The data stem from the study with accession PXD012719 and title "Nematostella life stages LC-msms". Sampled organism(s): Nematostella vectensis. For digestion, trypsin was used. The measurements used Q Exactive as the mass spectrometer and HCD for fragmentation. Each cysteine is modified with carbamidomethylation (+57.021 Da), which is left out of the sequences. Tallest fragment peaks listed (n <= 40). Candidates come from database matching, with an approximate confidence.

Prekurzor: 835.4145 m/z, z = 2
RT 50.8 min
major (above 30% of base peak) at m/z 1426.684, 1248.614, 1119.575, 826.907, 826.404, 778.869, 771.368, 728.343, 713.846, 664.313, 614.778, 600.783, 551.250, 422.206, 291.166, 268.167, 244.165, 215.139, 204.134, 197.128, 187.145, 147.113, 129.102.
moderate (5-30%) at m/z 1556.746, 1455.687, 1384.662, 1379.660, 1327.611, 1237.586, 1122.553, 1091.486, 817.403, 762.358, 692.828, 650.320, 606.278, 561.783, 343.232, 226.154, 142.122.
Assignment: ITAFDATRKDEMSGK 0.99
Elemental formula: C70H116N20O25S
Calculated monoisotopic mass: 1668.8141 Da
Precursor error: +0.2 ppm
Intensity explained: 67%
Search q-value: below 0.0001
Order not shown by the fragments: A6-D10
Fragment ions: parent-NH3²⁺ = 826.907 | y1-H2O = 129.102 | b2-H2O = 197.128 | y3 = 291.166 | parent-H2O²⁺ = 826.404 | y14²⁺ = 778.869 | y13²⁺ = 728.343 | b3-H2O = 268.167 | y1 = 147.113 | a2 = 187.145 | y2 = 204.134 | y5 = 551.250 | b10 = 1119.575 | b2 = 215.139 | y4 = 422.206 | b11 = 1248.614 | y12²⁺ = 692.828 | y11 = 1237.586 | y10 = 1122.553 | y10²⁺ = 561.783 | y12 = 1384.662 | b14²⁺ = 762.358 | y14 = 1556.746 | b12 = 1379.660 | y13 = 1455.687